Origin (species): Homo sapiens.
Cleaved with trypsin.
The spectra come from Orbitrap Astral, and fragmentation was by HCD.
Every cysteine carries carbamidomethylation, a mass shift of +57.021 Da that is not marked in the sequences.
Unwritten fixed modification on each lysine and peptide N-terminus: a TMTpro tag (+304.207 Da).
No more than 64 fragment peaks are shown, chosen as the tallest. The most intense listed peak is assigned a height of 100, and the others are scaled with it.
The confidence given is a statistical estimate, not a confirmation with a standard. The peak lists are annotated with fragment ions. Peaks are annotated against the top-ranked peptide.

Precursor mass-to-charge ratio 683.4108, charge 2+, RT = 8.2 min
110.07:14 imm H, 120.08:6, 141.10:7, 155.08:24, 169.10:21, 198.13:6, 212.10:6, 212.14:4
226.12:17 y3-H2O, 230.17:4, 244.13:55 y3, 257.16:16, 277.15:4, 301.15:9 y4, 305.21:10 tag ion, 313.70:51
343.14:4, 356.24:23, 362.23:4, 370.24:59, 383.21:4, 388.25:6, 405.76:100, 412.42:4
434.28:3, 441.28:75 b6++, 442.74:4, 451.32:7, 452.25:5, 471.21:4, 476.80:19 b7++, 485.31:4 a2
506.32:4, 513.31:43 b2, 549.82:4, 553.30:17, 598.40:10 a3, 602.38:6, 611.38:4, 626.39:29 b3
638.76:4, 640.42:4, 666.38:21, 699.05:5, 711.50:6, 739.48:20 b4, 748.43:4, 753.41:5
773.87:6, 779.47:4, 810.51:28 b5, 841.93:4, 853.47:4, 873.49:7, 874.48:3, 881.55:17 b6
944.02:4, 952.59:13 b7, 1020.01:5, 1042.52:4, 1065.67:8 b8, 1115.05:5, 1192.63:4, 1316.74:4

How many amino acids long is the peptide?
12 residues.

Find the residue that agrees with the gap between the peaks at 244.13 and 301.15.
The spacing comes out at 57.02. That corresponds to glycine (G), residue mass 57.02.

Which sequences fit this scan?
1) AHLLAAALGPAG (0.99)

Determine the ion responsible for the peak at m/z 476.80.
The peak at m/z 476.80 is the ion b7++, which here means the first 7 residues (AHLLAAA), charge 2+.

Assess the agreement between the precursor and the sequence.
Computed m/z 683.4123, giving -2.2 ppm error.